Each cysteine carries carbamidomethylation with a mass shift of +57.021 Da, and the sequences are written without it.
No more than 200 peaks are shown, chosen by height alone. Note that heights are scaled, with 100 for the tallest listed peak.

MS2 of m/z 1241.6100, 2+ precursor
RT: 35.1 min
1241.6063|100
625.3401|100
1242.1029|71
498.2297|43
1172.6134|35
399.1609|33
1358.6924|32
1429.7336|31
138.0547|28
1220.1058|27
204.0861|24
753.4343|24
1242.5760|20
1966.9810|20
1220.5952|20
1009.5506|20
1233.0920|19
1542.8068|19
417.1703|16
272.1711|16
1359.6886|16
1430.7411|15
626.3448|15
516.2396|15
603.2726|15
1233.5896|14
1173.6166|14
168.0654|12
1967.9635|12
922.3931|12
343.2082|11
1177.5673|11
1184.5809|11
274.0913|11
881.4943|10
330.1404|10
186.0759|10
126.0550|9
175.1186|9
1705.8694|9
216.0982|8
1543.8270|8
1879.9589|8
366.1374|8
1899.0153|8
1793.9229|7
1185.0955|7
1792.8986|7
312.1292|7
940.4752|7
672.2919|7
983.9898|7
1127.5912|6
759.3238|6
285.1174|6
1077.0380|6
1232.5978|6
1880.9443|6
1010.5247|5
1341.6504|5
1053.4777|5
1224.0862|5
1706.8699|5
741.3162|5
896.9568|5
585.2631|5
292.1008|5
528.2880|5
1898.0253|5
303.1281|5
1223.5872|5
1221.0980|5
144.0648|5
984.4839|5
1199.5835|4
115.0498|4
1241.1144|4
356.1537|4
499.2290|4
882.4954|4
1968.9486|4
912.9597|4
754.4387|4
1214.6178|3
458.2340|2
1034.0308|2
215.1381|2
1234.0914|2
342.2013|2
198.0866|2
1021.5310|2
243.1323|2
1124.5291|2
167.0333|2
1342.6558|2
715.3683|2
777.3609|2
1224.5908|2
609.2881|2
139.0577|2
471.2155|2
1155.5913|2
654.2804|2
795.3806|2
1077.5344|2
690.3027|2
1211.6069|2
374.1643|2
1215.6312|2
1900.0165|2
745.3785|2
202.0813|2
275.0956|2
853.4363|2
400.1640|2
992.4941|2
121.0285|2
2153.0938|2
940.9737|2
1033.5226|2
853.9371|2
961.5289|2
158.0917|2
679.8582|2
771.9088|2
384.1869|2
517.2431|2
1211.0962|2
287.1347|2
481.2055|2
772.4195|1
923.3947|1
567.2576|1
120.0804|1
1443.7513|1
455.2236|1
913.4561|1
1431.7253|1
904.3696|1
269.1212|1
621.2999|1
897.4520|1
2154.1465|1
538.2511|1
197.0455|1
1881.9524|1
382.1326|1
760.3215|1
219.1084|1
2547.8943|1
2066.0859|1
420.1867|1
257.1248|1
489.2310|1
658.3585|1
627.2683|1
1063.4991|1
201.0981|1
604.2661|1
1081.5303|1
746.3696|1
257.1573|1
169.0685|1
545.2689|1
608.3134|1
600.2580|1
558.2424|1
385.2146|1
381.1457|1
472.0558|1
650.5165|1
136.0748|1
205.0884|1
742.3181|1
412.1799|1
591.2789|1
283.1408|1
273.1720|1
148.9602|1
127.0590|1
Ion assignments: y1 +R at 175.1186, y2 +P at 272.1711, y3 +A at 343.2082, y5 +GQ at 528.2880, y6 +P at 625.3401, y7 +K at 753.4343, y8 +Q at 881.4943, y9 +Q at 1009.5506, y10 +Y at 1172.6134, y11 +W at 1358.6924, y12 +A at 1429.7336, y12++ at 715.3683, y13 +L at 1542.8068, y13++ at 771.9088, y14 +Y at 1705.8694, y14++ at 853.4363, y15 +S at 1792.8986, y15++ at 896.9568, y16 +S at 1879.9589, y16++ at 940.4752, y17 +S at 1966.9810, y17++ at 983.9898, y18++ +V at 1033.5226, y19 +S at 2153.0938, y19++ at 1077.0380, y21++ +SQ at 1184.5809, b1 +(+43.01)-A at 115.0498, b2 +S at 202.0813, b3 +Q at 330.1404, b4 +S at 417.1703, b5 +V at 516.2396, b6 +S at 603.2726, b7 +S at 690.3027, b10 +SYL at 1053.4777, b11 +A at 1124.5291, y1-NH3 at 158.0917, y6-NH3 at 608.3134, y10-NH3 at 1155.5913, b3-H2O at 312.1292, b4-H2O at 399.1609, b5-H2O at 498.2297, b6-H2O at 585.2631, b7-H2O at 672.2919, b8-H2O at 759.3238, b9-H2O at 922.3931, p-H2O++ at 1232.5978, p-NH3++ at 1233.0920, p++ at 1241.6063, internal-SQ-H2O at 198.0866, internal-SQ at 216.0982, internal-QQ at 257.1248, internal-PGQ at 283.1408, internal-SQS-H2O at 285.1174, internal-SQS at 303.1281, internal-YQQ at 420.1867, imm Y at 136.0748, y2 M+1 at 273.1720, b4-H2O M+1 at 400.1640, b5-H2O M+1 at 499.2290, b5 M+1 at 517.2431, y6 M+1 at 626.3448, y7 M+1 at 754.4387, b8-H2O M+1 at 760.3215, y14++ M+1 at 853.9371, y8 M+1 at 882.4954, y15++ M+1 at 897.4520, b9-H2O M+1 at 923.3947, y16++ M+1 at 940.9737, y17++ M+1 at 984.4839, y18++ M+1 at 1034.0308, y19++ M+1 at 1077.5344, y10 M+1 at 1173.6166, p-NH3++ M+1 at 1233.5896, p-NH3++ M+2 at 1234.0914, p++ M+1 at 1242.1029, y11 M+1 at 1359.6886, y12 M+1 at 1430.7411, y14 M+1 at 1706.8699
Call: (+43.01)-ASQSVSSSYLAWYQQKPGQAPR (0.99)
Calculated mass: 2481.2037 Da
Bonds covered: 20 of 21
Protein match: Immunoglobulin kappa variable 3-20 (IGKV3-20, P01619)
Order taken from the database: G18-Q19

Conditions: The biological material was derived from Homo sapiens. Sample conditions: material: urine; clinical group: healthy; extract: protein fraction (ultrafiltration retentate, digested); fraction: fraction 3-5; method: LC-MS/MS, Q Exactive. Precursors were fragmented using HCD.